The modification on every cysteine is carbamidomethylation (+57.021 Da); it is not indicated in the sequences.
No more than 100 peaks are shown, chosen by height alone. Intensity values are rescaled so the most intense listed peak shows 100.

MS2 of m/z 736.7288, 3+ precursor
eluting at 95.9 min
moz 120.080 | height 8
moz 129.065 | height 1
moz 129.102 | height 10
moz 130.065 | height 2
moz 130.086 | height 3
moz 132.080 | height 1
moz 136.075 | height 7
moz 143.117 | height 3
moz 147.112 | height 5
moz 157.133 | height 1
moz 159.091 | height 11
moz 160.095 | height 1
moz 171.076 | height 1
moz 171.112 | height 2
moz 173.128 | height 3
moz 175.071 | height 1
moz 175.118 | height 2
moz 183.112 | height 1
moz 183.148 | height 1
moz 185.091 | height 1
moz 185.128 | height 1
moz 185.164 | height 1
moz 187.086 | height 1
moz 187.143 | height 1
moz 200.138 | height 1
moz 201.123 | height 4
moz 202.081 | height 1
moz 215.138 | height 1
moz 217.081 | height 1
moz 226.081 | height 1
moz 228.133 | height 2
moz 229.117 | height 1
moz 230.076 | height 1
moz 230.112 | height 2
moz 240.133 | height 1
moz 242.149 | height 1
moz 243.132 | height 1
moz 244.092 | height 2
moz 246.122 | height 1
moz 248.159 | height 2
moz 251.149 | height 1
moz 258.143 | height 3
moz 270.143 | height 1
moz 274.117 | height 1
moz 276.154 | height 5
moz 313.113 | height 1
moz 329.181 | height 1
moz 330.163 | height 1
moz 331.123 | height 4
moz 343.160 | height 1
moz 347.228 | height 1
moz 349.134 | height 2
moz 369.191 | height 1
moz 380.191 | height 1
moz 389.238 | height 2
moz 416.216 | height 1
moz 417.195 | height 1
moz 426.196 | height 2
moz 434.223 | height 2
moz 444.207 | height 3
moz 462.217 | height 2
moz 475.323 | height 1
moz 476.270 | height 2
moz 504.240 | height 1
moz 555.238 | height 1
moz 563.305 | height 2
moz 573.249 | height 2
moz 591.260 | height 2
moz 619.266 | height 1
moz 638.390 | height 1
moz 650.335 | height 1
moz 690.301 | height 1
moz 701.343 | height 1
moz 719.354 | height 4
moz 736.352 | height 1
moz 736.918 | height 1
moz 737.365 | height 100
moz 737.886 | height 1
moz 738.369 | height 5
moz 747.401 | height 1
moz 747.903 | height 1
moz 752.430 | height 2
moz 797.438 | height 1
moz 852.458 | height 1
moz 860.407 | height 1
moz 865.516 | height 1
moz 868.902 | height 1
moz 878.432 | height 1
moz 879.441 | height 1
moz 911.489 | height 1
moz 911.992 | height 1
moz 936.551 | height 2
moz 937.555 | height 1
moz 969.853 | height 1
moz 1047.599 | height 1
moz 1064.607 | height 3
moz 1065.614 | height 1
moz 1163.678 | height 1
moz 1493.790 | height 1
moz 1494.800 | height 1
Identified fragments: 147.11 (y1 +K); 248.16 (y2 +T); 347.23 (y3 +V); 475.32 (y4 +K); 638.39 (y5 +Y); 752.43 (y6 +N); 865.52 (y7 +L); 936.55 (y8 +A); 1064.61 (y9 +Q); 1163.68 (y10 +V); 1493.79 (y13 +SNE); 747.40 (y13++); 911.49 (y16++ +TQV); 201.12 (b2 +LS); 129.10 (y1-H2O); 130.09 (y1-NH3); 852.46 (y15-NH3++); 183.11 (b2-H2O); 369.19 (b3-H2O); 173.13 (a2); 313.11 (internal SNE-H2O); 329.18 (internal TQV); 331.12 (internal SNE); 343.16 (internal NEV); 416.22 (internal TQVS); 136.08 (Imm-Y); 159.09 (Imm-W); 160.10 (Imm-W 13C); 747.90 (y13++ 13C); 911.99 (y16++ 13C); 937.56 (y8 13C); 1065.61 (y9 13C); 1494.80 (y13 13C)
Proposed peptide: LSWTQVSNEVQALNYKVTK
Probability correct: 90%
Also possible: none
Mods: none; Molecular formula: C99H158N26O31; Matched intensity: 27%; Cleavages seen: 13 of 18; Protein match: Titin (Ttn, A2ASS6); Protein positions: 26636-26654; Organism: Mus musculus; Stretches of unproven order: L1-S2, T4-V6, S7-E9

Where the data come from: The sample was obtained from Mus musculus. Conditions of this sample: strain: C57BL/6J; material: quadriceps muscle; extract: multiplexed kinase inhibitor bead enrichment. Protease: trypsin. Mass spectrometer Q Exactive HF, fragmentation HCD.